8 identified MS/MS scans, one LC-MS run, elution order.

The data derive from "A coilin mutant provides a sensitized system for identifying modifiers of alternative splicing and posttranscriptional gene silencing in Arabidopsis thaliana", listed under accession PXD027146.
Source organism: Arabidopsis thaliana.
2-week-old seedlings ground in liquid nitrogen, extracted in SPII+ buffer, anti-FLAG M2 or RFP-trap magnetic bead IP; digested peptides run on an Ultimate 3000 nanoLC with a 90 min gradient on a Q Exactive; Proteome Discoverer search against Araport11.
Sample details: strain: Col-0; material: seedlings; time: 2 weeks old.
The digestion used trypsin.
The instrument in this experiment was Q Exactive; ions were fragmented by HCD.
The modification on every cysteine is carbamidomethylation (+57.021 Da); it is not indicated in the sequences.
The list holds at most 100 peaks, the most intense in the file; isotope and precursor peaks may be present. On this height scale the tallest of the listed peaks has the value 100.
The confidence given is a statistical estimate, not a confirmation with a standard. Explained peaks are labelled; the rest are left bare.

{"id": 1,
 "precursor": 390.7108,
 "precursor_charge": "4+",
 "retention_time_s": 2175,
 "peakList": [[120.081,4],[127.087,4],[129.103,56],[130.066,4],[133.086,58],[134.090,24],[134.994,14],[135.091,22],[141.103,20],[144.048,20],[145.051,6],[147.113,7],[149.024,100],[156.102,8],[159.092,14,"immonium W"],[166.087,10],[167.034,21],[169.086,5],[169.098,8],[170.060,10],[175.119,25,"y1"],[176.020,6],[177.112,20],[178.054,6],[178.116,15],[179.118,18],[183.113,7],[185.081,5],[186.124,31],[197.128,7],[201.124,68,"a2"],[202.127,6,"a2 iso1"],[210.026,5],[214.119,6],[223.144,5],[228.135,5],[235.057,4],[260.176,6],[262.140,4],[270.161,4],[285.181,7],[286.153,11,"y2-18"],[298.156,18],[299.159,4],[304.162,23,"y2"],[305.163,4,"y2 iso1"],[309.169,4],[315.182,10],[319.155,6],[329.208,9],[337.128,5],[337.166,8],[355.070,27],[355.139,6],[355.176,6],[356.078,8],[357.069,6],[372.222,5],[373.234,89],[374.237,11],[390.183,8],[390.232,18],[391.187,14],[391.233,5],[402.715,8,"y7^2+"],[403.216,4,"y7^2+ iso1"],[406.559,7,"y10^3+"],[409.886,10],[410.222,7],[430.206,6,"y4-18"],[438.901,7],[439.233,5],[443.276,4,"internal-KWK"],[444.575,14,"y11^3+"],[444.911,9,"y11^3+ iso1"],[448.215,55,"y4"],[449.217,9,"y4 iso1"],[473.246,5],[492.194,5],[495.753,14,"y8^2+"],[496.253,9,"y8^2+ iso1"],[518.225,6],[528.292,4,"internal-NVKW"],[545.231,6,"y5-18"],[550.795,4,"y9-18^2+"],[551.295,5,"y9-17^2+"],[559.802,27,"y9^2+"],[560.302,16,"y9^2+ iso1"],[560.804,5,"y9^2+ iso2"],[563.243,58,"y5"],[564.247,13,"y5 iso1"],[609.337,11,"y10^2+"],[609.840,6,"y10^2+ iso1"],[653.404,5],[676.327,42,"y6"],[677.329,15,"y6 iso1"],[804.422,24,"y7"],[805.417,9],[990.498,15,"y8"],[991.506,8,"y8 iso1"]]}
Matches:
  DINVKWKIDGSER [very strong]
Calculated mass: 1558.8104 Da; Residues the ladder does not order: D1-I2, G10-S11

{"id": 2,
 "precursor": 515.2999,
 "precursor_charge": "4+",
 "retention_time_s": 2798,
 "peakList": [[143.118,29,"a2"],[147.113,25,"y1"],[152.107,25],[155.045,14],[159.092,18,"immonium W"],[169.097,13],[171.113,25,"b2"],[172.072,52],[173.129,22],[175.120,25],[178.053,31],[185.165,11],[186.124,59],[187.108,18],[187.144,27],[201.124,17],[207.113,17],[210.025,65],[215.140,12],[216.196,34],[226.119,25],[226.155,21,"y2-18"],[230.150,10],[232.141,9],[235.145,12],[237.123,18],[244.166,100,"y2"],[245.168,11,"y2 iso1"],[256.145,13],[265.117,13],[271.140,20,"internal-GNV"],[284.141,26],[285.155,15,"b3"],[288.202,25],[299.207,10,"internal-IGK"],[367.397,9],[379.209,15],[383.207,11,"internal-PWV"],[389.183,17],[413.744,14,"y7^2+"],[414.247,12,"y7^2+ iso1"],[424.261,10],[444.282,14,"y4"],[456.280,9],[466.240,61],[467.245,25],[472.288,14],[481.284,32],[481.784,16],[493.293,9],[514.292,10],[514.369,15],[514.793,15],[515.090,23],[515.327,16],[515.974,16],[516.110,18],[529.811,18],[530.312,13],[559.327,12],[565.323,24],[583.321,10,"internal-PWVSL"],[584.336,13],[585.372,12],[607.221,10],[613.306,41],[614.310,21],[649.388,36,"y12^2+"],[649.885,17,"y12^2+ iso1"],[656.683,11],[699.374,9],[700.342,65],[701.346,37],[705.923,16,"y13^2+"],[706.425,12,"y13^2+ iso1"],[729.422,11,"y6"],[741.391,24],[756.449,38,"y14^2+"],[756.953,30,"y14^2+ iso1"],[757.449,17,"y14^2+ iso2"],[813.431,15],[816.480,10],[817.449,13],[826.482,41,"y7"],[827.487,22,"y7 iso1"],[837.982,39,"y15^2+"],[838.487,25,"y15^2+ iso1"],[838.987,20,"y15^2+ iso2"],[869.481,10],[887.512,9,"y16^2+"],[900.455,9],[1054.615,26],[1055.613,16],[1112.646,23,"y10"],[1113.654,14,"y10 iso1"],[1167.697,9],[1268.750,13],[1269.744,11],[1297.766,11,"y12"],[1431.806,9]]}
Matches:
  LGNVYTIGKGTKPWVSLPK [very strong]
Calculated mass: 2057.1673 Da; Residues the ladder does not order: L1-G2, G8-K9, G10-K12, W14-V15, S16-L17
Probably mixed in: TKKPWSLSFSFGR [z=3] - y1 175.120, b2 230.150, y2 232.141, y3 379.209, y4 466.240, y5 613.306, y6 700.342, y8 900.455

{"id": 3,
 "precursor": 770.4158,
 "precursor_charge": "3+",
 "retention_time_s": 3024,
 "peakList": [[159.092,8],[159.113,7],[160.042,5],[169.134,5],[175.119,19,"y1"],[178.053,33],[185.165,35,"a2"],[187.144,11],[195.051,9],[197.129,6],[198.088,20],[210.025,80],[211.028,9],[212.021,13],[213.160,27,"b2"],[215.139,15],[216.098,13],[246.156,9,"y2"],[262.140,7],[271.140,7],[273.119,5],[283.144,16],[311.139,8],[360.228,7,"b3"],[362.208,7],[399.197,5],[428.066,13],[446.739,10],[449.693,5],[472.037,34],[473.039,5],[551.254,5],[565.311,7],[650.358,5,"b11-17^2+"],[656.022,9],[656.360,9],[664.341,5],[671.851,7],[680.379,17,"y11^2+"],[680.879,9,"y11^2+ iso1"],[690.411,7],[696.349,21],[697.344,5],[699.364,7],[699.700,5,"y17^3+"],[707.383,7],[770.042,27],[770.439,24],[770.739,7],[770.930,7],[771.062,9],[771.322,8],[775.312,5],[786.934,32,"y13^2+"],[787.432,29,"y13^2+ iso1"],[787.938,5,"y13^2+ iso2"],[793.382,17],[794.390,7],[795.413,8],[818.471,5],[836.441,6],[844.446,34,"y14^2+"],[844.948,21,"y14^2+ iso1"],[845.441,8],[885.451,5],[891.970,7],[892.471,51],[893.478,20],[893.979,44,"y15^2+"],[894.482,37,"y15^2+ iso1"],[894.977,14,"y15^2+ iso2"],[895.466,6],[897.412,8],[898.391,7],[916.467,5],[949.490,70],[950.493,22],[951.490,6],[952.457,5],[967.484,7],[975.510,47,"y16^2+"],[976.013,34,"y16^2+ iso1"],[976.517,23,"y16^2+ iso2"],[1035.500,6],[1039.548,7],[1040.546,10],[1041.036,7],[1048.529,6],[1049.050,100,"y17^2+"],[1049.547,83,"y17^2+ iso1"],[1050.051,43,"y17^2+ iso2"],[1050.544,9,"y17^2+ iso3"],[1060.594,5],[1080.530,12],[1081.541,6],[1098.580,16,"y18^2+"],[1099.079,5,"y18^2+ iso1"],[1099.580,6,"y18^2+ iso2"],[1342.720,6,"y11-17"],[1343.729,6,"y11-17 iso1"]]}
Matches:
  IVFYVDNVPIRVYKNNEAR [very strong]
Calculated mass: 2308.2328 Da; Residues the ladder does not order: N7-V8, P9-E17

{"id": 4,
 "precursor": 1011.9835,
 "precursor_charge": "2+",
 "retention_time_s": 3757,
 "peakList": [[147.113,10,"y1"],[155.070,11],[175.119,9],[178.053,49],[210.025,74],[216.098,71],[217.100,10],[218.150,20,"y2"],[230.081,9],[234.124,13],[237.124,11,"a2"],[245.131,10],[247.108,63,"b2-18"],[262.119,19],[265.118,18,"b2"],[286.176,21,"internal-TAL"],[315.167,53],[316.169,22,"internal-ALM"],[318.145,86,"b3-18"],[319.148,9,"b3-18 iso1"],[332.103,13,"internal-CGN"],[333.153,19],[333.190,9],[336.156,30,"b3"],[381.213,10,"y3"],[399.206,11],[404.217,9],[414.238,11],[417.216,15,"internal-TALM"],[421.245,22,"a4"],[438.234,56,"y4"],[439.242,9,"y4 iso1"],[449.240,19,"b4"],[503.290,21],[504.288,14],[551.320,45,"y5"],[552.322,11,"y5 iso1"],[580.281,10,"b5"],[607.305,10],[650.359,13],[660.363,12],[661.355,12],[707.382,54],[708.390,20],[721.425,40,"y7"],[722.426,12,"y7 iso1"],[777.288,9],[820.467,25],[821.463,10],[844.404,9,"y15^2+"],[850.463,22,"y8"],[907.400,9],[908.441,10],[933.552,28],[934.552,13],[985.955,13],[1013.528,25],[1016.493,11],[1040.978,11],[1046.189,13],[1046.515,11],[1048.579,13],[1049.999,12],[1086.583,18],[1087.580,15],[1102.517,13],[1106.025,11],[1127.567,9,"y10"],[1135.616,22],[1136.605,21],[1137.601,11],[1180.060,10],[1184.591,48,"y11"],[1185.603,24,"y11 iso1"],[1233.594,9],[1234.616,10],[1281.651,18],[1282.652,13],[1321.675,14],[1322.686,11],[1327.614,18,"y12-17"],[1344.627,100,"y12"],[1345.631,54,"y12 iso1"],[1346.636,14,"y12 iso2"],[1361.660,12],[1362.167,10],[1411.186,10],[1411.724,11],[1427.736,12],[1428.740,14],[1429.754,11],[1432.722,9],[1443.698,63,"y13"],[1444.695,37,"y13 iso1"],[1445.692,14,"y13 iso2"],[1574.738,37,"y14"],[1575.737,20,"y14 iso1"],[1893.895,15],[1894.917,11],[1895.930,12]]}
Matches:
  YTALMVCGNYEGIIGYAK [very strong]
Calculated mass: 2021.9591 Da; Residues the ladder does not order: Y1-T2, N9-Y10, G12-I13

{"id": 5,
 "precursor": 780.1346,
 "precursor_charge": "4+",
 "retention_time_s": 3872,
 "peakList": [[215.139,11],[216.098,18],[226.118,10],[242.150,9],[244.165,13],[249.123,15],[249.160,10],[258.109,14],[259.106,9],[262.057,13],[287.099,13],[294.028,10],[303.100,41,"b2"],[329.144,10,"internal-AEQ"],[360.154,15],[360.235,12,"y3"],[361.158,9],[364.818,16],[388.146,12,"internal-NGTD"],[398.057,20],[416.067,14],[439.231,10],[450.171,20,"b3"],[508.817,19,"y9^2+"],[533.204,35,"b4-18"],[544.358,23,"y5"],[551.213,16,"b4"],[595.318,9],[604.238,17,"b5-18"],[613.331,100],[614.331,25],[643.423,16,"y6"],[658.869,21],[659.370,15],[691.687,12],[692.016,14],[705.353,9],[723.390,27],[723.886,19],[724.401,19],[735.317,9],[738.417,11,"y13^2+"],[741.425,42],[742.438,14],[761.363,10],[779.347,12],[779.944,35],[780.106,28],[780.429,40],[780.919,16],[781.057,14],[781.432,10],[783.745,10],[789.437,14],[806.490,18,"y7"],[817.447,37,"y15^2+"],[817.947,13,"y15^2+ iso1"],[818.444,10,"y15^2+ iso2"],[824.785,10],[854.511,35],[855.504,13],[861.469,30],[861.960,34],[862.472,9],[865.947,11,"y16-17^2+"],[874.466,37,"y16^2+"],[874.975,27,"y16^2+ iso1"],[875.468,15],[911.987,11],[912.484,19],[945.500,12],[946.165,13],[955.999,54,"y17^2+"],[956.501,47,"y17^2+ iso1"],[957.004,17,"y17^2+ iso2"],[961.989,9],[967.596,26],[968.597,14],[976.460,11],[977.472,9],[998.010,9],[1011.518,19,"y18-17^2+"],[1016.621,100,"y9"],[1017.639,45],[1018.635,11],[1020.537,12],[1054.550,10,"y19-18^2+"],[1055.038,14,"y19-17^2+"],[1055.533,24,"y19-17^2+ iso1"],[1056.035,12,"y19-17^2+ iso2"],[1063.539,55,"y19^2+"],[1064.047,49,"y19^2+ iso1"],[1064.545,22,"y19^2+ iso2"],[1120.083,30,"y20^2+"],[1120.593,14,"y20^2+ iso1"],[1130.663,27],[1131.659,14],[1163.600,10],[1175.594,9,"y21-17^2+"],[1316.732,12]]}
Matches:
  [Acetyl]-MEFTAEQLSQYNGTDESKPIYVAIKGR [very strong]
Calculated mass: 3116.5125 Da; Residues the ladder does not order: M1-E2, A5-Q7, S9-Q10, G13-T14, D15-K18, P19-I20, A23-I24, K25-R27

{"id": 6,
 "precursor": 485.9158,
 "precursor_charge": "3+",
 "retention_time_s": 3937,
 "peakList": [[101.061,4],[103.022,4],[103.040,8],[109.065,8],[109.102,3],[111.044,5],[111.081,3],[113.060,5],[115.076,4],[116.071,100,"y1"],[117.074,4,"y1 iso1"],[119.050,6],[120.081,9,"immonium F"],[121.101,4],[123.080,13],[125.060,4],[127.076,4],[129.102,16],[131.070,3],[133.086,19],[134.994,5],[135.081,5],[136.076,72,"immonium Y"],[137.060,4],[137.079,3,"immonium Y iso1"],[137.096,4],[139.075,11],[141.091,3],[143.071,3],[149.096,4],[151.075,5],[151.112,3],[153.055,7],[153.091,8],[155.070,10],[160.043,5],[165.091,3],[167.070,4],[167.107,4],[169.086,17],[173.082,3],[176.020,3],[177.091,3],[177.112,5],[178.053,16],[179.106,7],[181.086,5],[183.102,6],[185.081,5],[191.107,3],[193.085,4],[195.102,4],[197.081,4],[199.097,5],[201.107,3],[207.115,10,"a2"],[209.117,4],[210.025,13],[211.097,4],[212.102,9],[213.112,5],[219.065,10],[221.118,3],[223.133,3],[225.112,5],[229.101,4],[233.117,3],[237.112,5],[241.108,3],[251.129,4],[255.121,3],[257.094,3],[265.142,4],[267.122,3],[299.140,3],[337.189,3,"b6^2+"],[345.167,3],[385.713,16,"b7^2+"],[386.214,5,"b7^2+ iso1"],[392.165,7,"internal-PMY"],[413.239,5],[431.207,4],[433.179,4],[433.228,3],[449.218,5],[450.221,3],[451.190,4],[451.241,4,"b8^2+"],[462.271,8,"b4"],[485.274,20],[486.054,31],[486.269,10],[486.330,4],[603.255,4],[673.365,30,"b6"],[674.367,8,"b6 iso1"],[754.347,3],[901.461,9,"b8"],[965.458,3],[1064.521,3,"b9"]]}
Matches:
  SFKVPNPMYYIP [very strong]
Calculated mass: 1454.7268 Da; Residues the ladder does not order: S1-V4, P5-N6, Y10-I11

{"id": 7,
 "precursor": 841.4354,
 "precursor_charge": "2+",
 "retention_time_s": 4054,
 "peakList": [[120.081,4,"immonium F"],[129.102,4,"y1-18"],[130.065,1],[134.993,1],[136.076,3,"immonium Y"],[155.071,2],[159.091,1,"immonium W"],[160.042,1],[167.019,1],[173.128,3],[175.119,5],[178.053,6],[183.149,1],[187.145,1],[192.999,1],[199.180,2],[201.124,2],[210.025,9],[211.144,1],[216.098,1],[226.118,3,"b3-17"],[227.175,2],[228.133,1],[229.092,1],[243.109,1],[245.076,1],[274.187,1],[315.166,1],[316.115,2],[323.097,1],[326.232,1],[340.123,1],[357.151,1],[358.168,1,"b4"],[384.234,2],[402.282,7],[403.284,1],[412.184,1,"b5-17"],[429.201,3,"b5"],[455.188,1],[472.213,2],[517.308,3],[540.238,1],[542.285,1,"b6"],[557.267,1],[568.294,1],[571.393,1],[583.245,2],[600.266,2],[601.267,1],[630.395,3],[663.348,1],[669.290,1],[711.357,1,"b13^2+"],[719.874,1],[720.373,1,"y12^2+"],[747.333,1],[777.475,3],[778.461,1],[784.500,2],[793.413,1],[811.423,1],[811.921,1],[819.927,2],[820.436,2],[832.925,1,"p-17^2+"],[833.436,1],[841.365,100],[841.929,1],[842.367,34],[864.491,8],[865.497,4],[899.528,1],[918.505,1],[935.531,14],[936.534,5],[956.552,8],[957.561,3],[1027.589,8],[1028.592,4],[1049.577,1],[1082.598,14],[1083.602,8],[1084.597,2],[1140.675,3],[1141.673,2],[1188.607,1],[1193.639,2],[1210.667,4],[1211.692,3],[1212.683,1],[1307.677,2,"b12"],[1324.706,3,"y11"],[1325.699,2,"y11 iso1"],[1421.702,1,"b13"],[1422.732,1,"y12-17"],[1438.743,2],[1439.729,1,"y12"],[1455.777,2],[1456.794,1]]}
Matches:
  KGGDAIYIGWVFNNK [strong]
Calculated mass: 1680.8624 Da; Residues the ladder does not order: K1-G3, Y7-F12, N14-K15

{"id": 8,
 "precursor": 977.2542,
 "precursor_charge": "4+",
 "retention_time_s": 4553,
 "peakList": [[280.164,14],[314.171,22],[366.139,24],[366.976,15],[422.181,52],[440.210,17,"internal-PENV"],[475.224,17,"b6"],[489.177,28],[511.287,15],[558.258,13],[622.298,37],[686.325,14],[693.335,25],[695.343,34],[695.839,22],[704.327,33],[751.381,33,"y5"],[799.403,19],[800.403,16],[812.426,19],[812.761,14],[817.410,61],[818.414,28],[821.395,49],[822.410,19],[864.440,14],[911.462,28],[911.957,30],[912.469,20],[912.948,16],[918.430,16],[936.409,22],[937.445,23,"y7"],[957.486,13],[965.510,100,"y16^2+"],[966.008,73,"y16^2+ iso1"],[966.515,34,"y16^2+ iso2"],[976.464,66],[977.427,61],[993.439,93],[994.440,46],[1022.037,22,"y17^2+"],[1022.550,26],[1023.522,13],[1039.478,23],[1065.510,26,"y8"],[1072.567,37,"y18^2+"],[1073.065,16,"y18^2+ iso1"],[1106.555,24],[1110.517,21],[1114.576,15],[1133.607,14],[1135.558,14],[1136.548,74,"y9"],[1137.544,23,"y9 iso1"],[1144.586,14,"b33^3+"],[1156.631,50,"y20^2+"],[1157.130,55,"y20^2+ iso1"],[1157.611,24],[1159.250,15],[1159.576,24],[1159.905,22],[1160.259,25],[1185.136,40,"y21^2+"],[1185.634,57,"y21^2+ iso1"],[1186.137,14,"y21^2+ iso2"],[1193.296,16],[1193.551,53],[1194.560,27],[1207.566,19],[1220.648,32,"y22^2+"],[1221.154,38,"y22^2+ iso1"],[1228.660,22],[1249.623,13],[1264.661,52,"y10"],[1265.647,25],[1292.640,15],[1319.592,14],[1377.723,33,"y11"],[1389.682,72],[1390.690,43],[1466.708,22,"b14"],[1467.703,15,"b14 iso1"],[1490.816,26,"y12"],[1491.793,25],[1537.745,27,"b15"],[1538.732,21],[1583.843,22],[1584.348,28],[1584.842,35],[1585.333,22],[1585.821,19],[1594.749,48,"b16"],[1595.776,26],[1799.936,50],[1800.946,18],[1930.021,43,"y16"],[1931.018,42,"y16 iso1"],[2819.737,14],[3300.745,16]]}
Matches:
  SGSVGSQERVFNFAAGPATLPENVLLKAQADLYNWR [strong]
Calculated mass: 3904.9860 Da; Residues the ladder does not order: S1-S6, Q7-A14, P17-A18, P21-V24, A30-D31, L32-Y33, N34-R36